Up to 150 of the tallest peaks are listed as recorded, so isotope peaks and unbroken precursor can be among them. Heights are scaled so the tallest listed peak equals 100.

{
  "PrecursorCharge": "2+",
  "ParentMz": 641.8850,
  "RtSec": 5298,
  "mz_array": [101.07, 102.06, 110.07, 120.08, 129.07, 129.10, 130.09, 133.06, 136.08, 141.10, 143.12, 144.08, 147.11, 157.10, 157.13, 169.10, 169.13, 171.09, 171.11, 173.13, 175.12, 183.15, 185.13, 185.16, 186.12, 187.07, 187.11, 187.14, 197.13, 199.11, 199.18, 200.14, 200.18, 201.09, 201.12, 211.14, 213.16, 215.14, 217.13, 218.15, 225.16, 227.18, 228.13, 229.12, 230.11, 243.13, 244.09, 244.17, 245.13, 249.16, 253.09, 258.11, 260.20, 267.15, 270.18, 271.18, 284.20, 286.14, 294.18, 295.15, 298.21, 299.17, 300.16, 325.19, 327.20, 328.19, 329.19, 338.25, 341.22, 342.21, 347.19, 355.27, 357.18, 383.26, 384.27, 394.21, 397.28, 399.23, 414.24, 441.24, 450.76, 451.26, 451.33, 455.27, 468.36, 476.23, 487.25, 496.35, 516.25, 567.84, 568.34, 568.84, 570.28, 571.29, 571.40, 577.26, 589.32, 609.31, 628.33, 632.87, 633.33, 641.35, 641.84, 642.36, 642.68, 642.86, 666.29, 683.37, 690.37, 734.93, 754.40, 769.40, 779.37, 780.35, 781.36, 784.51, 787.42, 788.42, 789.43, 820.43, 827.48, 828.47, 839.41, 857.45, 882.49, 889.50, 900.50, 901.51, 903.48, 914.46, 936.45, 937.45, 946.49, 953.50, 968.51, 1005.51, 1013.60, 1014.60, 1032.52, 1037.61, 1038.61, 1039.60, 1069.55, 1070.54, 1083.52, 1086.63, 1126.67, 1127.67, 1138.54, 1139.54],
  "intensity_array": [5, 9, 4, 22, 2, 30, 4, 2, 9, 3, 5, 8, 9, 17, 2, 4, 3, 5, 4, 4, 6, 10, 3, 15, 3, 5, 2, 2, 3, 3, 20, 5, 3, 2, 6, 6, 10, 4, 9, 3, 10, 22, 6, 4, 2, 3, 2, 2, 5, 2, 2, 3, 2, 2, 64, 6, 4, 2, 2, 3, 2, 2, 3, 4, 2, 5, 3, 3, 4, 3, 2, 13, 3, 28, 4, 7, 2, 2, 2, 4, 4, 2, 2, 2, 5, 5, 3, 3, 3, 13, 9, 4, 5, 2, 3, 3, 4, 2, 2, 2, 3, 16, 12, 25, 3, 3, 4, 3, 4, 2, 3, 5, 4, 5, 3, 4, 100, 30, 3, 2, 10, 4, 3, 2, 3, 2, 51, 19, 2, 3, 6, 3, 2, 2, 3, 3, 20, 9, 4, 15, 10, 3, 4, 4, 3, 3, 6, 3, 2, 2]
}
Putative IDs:
- GVLILPTLEEAK (firm, 99%)
Modified residues: none
Calculated mass: 1281.7544 Da
Error: +0.8 ppm
Cleavages seen: 10 of 11
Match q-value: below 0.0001
Protein: Phosphoribosylamine--glycine ligase (purD, A0A414KYW1)
Protein positions: 158-169
Protein's organism: Bacteroides intestinalis
Observed mass: 1281.755 Da
Annotation: {"787.42": "y7", "270.18": "b3", "900.50": "y8", "129.10": "a2", "788.42": "y7+i", "383.26": "b4", "227.18": "internal LI", "199.18": "internal LI-CO", "901.51": "y8+i", "157.10": "b2", "185.16": "internal VL-CO", "355.27": "a4", "183.15": "internal LP-CO", "213.16": "internal VL", "147.11": "y1", "102.06": "imm E", "394.21": "y7(2+)", "201.12": "y2-NH3", "1126.67": "y10", "211.14": "internal LP", "271.18": "b3+i", "468.36": "a5", "769.40": "y7-H2O", "570.28": "internal PTLEE", "200.14": "y2-H2O", "476.23": "y4", "384.27": "b4+i", "215.14": "internal TL", "690.37": "y6", "441.24": "internal PTLE", "171.11": "internal PT-CO", "450.76": "y8(2+)", "589.32": "y5", "130.09": "y1-NH3", "218.15": "y2", "496.35": "b5", "199.11": "internal PT", "243.13": "internal LE", "882.49": "y8-H2O", "1127.67": "y10+i", "329.19": "y3-H2O", "197.13": "internal TL-H2O", "789.43": "y7+2i", "200.18": "internal LI-CO+i", "187.14": "internal TL-CO", "451.26": "y8(2+)+i", "347.19": "y3", "201.09": "internal EA", "571.29": "internal PTLEE+i"}

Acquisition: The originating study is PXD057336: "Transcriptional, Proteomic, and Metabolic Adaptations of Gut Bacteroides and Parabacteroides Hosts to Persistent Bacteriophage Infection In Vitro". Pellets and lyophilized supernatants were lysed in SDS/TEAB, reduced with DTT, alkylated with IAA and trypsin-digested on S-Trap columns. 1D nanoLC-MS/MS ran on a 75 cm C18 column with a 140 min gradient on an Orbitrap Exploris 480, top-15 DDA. The digestion used trypsin. The measurements used Orbitrap Exploris 480 as the mass spectrometer and HCD for fragmentation.